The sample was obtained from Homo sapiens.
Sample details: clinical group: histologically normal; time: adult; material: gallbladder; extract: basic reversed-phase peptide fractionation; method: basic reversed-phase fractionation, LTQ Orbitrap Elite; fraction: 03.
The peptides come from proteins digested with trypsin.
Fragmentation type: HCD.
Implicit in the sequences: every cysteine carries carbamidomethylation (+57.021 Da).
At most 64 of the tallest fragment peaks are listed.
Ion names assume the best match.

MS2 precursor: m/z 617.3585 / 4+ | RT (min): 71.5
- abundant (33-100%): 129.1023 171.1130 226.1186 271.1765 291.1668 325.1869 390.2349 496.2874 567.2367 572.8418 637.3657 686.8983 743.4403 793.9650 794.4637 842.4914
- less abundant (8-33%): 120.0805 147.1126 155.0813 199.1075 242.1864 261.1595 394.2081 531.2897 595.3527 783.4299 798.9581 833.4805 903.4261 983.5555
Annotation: y1 at 147.1126, y3 at 291.1668, y4 at 390.2349, y11^2 at 572.8418, y12^2 at 637.3657, y13^2 at 686.8983, y14^2 at 743.4403, y15^2 at 793.9650, y16^2 at 842.4914, b2 at 271.1765, b4 at 496.2874, b5 at 595.3527, b7 at 783.4299, y1-18 at 129.1023, y16-18^2 at 833.4805, internal LG at 171.1130, internal TP at 199.1075, internal PQ at 226.1186, internal VPQ at 325.1869, y15^2 13C at 794.4637
Shortlist:
1. (+43.01)-KVPQVSTPTLVEVSRNLGKVGSK	99%
Calculated monoisotopic mass: 2465.3966 Da; Precursor error: +3.4 ppm; From protein: Albumin (ALB, P02768); Location: 438-460; Organism: Homo sapiens